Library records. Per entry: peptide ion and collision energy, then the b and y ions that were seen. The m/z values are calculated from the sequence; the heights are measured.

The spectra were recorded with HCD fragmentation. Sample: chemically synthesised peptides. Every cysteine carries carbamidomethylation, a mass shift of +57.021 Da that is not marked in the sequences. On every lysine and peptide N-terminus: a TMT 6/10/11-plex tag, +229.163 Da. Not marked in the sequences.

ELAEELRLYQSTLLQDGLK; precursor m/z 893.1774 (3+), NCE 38
mass=1331.77, height=4 y10
mass=1160.16, height=8 y18^2
mass=1103.62, height=8 y17^2
mass=1066.58, height=33 b16^2
mass=1015.63, height=4 y7
mass=1009.06, height=8 b15^2
mass=1003.58, height=4 y15^2
mass=945.03, height=21 b14^2
mass=939.06, height=25 y14^2
mass=914.50, height=8 b6
mass=902.55, height=17 y6
mass=888.49, height=25 b13^2
mass=831.95, height=17 b12^2
mass=801.42, height=33 b5
mass=789.47, height=21 y5
mass=781.42, height=8 b11^2
mass=737.91, height=8 b10^2
mass=672.38, height=21 b4
mass=661.41, height=25 y4
mass=546.38, height=100 y3
mass=543.33, height=12 b3
mass=535.81, height=8 b7^2
mass=489.36, height=8 y2
mass=472.30, height=17 b2
mass=376.28, height=50 y1
mass=359.21, height=33 b1

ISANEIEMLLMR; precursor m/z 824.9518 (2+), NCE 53
mass=986.54, height=14 b7
mass=905.49, height=3 y7
mass=857.49, height=20 b6
mass=792.41, height=2 y6
mass=744.41, height=94 b5
mass=663.37, height=9 y5
mass=615.37, height=67 b4
mass=532.33, height=4 y4
mass=501.32, height=36 b3
mass=430.29, height=50 b2
mass=419.24, height=8 y3
mass=343.25, height=68 b1
mass=306.16, height=17 y2
mass=175.12, height=100 y1

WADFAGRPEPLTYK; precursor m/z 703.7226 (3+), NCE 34
mass=1076.62, height=33 y7
mass=877.44, height=11 b6
mass=850.52, height=78 y5
mass=847.46, height=33 y13^2
mass=811.94, height=11 y12^2
mass=754.43, height=100 y11^2
mass=749.38, height=22 b4
mass=640.39, height=33 y3
mass=630.32, height=67 b9^2
mass=602.31, height=89 b3
mass=539.34, height=22 y2
mass=517.27, height=67 b7^2
mass=425.77, height=11 y5^2
mass=416.25, height=22 b1
mass=376.28, height=33 y1

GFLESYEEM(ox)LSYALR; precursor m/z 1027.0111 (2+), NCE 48
mass=1184.57, height=7 b8
mass=1055.52, height=13 b7
mass=926.48, height=12 b6
mass=763.42, height=41 b5
mass=722.42, height=8 y6
mass=676.39, height=56 b4
mass=609.34, height=8 y5
mass=547.34, height=43 b3
mass=522.30, height=13 y4
mass=434.26, height=98 b2
mass=359.24, height=10 y3
mass=288.20, height=18 y2
mass=287.19, height=100 b1
mass=175.12, height=92 y1

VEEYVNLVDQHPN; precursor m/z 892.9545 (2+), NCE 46
mass=1076.58, height=5 b7
mass=963.50, height=36 b6
mass=849.46, height=30 b5
mass=750.39, height=75 b4
mass=587.32, height=100 b3
mass=458.28, height=48 b2
mass=367.17, height=4 y3
mass=329.24, height=54 b1
mass=230.11, height=88 y2
mass=133.06, height=16 y1

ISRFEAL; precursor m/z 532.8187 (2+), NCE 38
mass=733.46, height=6 b4
mass=722.38, height=29 y6
mass=467.27, height=24 b6^2
mass=431.75, height=100 b5^2
mass=430.29, height=12 b2
mass=367.23, height=12 b4^2
mass=343.25, height=35 b1
mass=203.14, height=29 y2
mass=132.10, height=41 y1

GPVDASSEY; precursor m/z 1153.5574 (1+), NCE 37
mass=972.48, height=4 b8
mass=843.44, height=4 b7
mass=756.41, height=10 b6
mass=669.38, height=13 b5
mass=598.34, height=100 b4
mass=483.31, height=15 b3
mass=384.24, height=9 b2
mass=287.19, height=32 b1

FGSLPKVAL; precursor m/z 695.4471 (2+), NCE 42
mass=1013.66, height=15 y8
mass=956.63, height=3 y7
mass=869.60, height=7 y6
mass=756.52, height=95 y5
mass=731.43, height=3 b5
mass=659.47, height=7 y4
mass=634.38, height=81 b4
mass=629.90, height=12 b8^2
mass=594.38, height=35 b7^2
mass=544.85, height=65 b6^2
mass=521.29, height=100 b3
mass=434.26, height=24 b2
mass=377.24, height=34 b1
mass=203.14, height=1 y2
mass=132.10, height=1 y1

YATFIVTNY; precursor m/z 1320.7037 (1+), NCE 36
mass=1025.59, height=2 b7
mass=924.54, height=12 b6
mass=825.47, height=44 b5
mass=712.39, height=99 b4
mass=565.32, height=100 b3
mass=464.27, height=49 b2
mass=393.23, height=42 b1
mass=296.12, height=1 y2

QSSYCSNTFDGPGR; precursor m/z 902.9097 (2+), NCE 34
mass=1447.59, height=2 y13
mass=1419.60, height=10 b10
mass=1360.56, height=1 y12
mass=1157.51, height=2 b8
mass=1110.46, height=2 y10
mass=1056.46, height=3 b7
mass=950.43, height=2 y9
mass=942.42, height=2 b6
mass=863.40, height=1 y8
mass=855.39, height=4 b5
mass=749.36, height=1 y7
mass=695.36, height=4 b4
mass=648.31, height=2 y6
mass=532.29, height=5 b3
mass=501.24, height=2 y5
mass=445.26, height=5 b2
mass=386.21, height=100 y4
mass=358.23, height=14 b1
mass=329.19, height=2 y3
mass=175.12, height=4 y1

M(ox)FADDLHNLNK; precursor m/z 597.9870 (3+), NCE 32
mass=938.45, height=47 b6
mass=854.50, height=6 y5
mass=825.37, height=57 b5
mass=717.45, height=100 y4
mass=710.34, height=9 b4
mass=708.38, height=3 y10^2
mass=651.82, height=9 b9^2
mass=634.84, height=1 y9^2
mass=603.40, height=55 y3
mass=595.28, height=34 b8^2
mass=541.81, height=5 y7^2
mass=538.26, height=28 b7^2
mass=490.32, height=60 y2
mass=484.30, height=36 y6^2
mass=427.76, height=41 y5^2
mass=377.21, height=3 b1
mass=376.28, height=18 y1